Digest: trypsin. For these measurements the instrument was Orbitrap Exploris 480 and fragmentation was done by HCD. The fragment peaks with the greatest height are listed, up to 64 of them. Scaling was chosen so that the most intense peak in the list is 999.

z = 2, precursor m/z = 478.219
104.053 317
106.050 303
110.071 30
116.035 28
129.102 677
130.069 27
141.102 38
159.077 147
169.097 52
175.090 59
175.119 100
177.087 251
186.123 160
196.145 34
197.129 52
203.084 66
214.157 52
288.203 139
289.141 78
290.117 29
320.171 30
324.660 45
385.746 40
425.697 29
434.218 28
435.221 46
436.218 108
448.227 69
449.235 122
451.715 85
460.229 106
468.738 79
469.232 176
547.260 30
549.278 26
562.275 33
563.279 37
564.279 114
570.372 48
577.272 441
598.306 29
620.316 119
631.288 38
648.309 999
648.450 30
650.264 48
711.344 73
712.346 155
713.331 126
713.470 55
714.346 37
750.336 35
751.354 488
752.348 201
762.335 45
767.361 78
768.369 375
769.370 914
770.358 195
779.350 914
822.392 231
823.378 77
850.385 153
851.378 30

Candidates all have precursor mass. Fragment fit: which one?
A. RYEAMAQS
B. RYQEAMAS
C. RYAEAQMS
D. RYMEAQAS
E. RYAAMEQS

It is B, RYQEAMAS. Matched b and y ions per candidate: 4 for A, 11 for B, 4 for C, 6 for D and 4 for E.

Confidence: 99%
Matched peaks:
106.050: y_1 +S
177.087: y_2 +A
320.171: b_2 +RY
448.227: b_3 +Q
577.272: b_4 +E
289.141: b_4(2+)
648.309: b_5 +A
324.660: b_5(2+)
779.350: b_6 +M
850.385: b_7 +A
425.697: b_7(2+)
159.077: y_2-H2O
290.117: y_3-H2O
631.288: b_5-NH3
549.278: a_4
620.316: a_5
751.354: a_6
822.392: a_7
104.053: M immonium